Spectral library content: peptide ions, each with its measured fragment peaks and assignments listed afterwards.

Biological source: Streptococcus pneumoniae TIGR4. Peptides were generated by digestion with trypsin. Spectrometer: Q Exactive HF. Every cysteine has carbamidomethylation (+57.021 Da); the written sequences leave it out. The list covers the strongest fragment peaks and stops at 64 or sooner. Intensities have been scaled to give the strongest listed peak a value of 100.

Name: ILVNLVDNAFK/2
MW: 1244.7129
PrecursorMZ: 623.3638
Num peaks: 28
86.097 100 imm(L/I)
120.082 5 imm(F)
124.270 6
129.103 10 y1-H2O
147.115 9 y1
169.097 6
185.164 12
199.181 79 a2
200.138 8
213.161 8
214.119 17 internal-VN
227.176 75 b2
228.151 14
231.112 26
294.181 11 y2
327.201 23 internal-LVN
330.181 22
440.296 6
479.259 16 y4
594.285 24 y5
627.319 6
693.351 27 y6
694.369 9
801.473 11
806.436 13 y7
920.471 19 y8
921.486 13
1019.557 11 y9
Confidence: 99%

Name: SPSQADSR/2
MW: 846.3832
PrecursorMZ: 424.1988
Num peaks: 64
60.045 9 a1
70.065 79 imm(P)
84.074 9
101.071 4 imm(Q)
105.066 6
112.088 2 imm(R-NH3)
129.102 5
130.086 2
147.148 6
155.081 2
157.097 66 a2
158.097 7
167.083 3 b2-H2O
175.120 9 y1
181.060 3
185.090 40 b2
203.064 2
210.024 3
212.020 2
216.096 9 y4-NH3²⁺
218.099 6
224.103 2
236.092 4
245.124 6 y2-NH3
247.164 3
252.960 7
254.070 8
254.956 4
262.151 100 y2
263.967 2
272.124 6 b3
279.634 2 y5-H2O²⁺
281.980 6
289.148 3
295.138 4 internal-PSQ-H2O
297.120 2
300.126 9
307.957 2
308.982 13
310.004 3
311.001 4
313.153 3 internal-PSQ
315.135 2
323.645 2 y6-NH3²⁺
324.982 25
325.961 22
326.969 23
343.971 2
359.202 6
364.093 3
372.169 2 y7-NH3²⁺
377.178 9 y3
380.685 13 y7²⁺
385.139 3
388.817 2
406.107 3
431.183 2 y4-NH3
448.215 19 y4
558.261 3 y5-H2O
559.245 3 y5-NH3
576.270 9 y5
645.313 2
663.307 24 y6
664.300 7
Confidence: 99%

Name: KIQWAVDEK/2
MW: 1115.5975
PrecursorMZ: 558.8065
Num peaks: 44
84.081 73 imm(K-NH3)
86.097 36 imm(L/I)
101.108 7 a1
129.102 100 y1-H2O
130.086 13 y1-NH3
147.113 20 y1
157.133 47
170.321 5
171.116 5
175.120 8
185.129 31
195.113 11
197.164 14
201.126 7
215.139 6
240.137 8
246.180 6
258.144 38 y2-H2O
272.124 10
276.156 33 y2
314.168 15
315.148 6
316.145 5
317.220 7
330.808 6
337.898 5
352.231 6 b3-H2O
369.157 11
386.173 6
391.183 19 y3
396.297 6
434.232 9
490.242 6 y4
505.270 20
541.329 6
561.289 14 y5
618.355 19
633.328 6
733.384 14
734.368 25
747.365 10 y6
834.426 17
835.408 8
874.331 6
Confidence: 99%